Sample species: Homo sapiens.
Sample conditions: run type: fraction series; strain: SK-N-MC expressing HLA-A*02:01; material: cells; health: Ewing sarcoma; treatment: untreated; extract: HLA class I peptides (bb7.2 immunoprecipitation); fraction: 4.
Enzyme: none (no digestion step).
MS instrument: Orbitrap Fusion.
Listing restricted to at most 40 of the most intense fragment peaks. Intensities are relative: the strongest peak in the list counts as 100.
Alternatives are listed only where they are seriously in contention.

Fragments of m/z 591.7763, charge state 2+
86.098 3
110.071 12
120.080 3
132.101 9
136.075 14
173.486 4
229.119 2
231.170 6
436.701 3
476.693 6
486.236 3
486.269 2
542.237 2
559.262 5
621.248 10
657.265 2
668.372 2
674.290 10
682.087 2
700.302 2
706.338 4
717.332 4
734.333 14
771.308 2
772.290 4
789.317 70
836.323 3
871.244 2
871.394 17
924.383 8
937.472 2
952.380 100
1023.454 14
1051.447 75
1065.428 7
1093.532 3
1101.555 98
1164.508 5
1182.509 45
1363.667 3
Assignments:
132.101  y1
231.170  y2
559.262  b4
674.290  b5
789.317  b6
952.380  b7
476.693  b7++
1051.447  b8
542.237  b4-NH3
657.265  b5-NH3
771.308  b6-H2O
772.290  b6-NH3
924.383  a7
1023.454  a8
86.098  immonium L/I
136.075  immonium Y
Rank 1: RTWDDDYVL
Confidence: 0.99
PTMs: none
Formula: C53H75N13O18
Calculated mass: 1181.5353 Da
Cleavages seen: 5 of 8
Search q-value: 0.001
Taxon: Homo sapiens
Neutral mass: 1181.538 Da